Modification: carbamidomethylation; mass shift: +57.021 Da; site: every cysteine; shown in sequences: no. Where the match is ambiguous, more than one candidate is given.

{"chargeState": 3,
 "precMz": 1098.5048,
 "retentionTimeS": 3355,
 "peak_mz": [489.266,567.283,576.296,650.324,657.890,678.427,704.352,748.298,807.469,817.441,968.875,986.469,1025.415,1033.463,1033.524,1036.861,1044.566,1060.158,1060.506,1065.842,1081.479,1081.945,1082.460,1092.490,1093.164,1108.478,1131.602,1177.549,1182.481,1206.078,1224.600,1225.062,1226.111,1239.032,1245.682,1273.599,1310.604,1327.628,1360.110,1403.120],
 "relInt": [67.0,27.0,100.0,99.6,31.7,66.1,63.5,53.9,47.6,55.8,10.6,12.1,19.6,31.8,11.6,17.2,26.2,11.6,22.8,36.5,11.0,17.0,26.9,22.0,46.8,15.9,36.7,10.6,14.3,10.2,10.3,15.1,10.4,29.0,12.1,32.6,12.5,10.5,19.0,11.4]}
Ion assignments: 489.266: y5, 576.296: y6, 704.352: y7, 817.441: y8, 1044.566: y10, 1131.602: y11, 1225.062: y24 2+, 1273.599: y25 2+, 567.283: b6, 748.298: b7, 968.875: b19 2+, 1025.415: b20 2+, 1081.945: b21 2+, 1182.481: b23 2+, 1239.032: b24 2+, 1403.120: b27 2+, 1224.600: y25-H3PO4 2+, 650.324: b7-H3PO4, 1108.478: b11-H3PO4, 1310.604: b26-H3PO4 2+, 1065.842: prec-H3PO4 3+, 1092.490: prec-H2O 3+
Candidates, best first:
* HSVTAAT(ph)PPPS(ph)PTSGESGDLLSNLLQSPSSAK, low, 60%
* HSVTAAT(ph)PPPSPTSGES(ph)GDLLSNLLQSPSSAK, very low, 10%
* HS(ph)VTAATPPPS(ph)PTSGESGDLLSNLLQSPSSAK, very low, 5%
* HSVTAAT(ph)PPPSPTS(ph)GESGDLLSNLLQSPSSAK, very low, 5%
Precursor neutral mass: 3292.493 Da

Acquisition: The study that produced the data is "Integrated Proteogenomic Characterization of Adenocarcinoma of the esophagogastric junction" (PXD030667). Taxonomy: Homo sapiens. The digestion used trypsin. The experiment used autoflex as its mass spectrometer.